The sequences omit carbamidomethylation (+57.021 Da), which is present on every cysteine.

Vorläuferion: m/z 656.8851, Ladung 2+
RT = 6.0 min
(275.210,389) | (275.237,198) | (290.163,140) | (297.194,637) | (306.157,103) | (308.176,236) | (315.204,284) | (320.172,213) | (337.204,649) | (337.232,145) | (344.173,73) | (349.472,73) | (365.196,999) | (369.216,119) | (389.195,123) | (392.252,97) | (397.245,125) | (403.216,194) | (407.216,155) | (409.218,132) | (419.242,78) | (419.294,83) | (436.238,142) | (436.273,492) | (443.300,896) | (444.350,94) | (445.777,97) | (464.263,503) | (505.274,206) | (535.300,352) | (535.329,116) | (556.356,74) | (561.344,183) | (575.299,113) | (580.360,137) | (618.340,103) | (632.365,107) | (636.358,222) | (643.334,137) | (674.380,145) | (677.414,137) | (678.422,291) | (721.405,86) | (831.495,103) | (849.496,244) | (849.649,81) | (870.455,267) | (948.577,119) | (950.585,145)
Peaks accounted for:
m/z 275.21: y_2
m/z 443.30: y_4
m/z 580.36: y_5
m/z 677.41: y_6
m/z 849.50: y_8
m/z 948.58: y_9
m/z 365.20: b_4
m/z 464.26: b_5
m/z 535.30: b_6
m/z 636.36: b_7
m/z 870.46: b_9
m/z 831.50: y_8-H2O
m/z 618.34: b_7-H2O
m/z 297.19: int PAK
m/z 306.16: int HPA
m/z 308.18: int AVH
m/z 369.22: int VATP
Call: GAVHVATPHPAKK 0.99
Error: +11.0 ppm; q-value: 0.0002; Order not shown by the fragments: G1-H4, P10-A11

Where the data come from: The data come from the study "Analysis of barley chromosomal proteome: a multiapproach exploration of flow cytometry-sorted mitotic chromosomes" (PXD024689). The material is from Hordeum vulgare. Conditions of this sample: strain: Morex. Digestion protease: trypsin. Mass spectrometer: maXis.